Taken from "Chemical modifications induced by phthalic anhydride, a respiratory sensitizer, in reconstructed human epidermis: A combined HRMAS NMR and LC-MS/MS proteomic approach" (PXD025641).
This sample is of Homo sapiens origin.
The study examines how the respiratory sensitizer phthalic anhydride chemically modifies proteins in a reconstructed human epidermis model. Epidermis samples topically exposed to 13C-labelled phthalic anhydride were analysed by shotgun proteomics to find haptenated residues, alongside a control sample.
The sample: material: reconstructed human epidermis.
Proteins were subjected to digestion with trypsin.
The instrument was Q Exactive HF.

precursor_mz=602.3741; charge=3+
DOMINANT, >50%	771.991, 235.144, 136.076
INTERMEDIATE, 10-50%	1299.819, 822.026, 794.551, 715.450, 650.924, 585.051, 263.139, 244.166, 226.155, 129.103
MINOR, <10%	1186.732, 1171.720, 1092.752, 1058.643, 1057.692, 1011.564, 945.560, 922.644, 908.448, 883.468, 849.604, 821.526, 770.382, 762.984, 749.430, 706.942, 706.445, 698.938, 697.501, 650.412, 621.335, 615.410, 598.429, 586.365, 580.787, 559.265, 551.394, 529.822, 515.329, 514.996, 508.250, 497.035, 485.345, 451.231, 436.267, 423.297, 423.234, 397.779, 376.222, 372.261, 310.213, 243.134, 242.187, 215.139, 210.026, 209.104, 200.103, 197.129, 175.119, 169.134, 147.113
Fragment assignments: {"147.113": "y1 +K", "244.166": "y2 +P", "372.261": "y3 +K", "485.345": "y4 +L", "598.429": "y5 +I", "697.501": "y6 +V", "794.551": "y7 +P", "397.779": "y7^2", "922.644": "y8 +K", "1092.752": "y10 +GL", "615.410": "y11^2 +H", "650.924": "y12^2 +A", "715.450": "y13^2 +E", "771.991": "y14^2 +L", "514.996": "y14^3", "821.526": "y15^2 +V", "263.139": "b2 +YV", "376.222": "b3 +L", "770.382": "b7", "883.468": "b8 +L", "1011.564": "b9 +K", "129.103": "y1-H2O", "226.155": "y2-H2O", "706.445": "y13-H2O^2", "706.942": "y13-NH3^2", "762.984": "y14-H2O^2", "235.144": "a2", "169.134": "int(PV-CO)", "197.129": "int(PV)", "209.104": "int(AH)", "215.139": "int(LE-CO)", "242.187": "int(LK)", "243.134": "int(LE)", "310.213": "int(PVI)", "423.297": "int(PVIL)", "436.267": "int(HGLK)", "451.231": "int(LEAH)", "551.394": "int(PVILK)", "136.076": "Y immonium", "515.329": "y14^3 M+1", "822.026": "y15^2 M+1"}
Best hit: YVLEAHGLKPVILKPK
Conf.: confident, 99%
Modifications: none | Chemical formula: C87H145N21O20 | Calculated mass: 1804.0975 Da | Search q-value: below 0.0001 | Protein: Histidine ammonia-lyase (HAL, P42357) | Protein's organism: Homo sapiens | Measured neutral mass: 1804.100 Da | Order taken from the database: none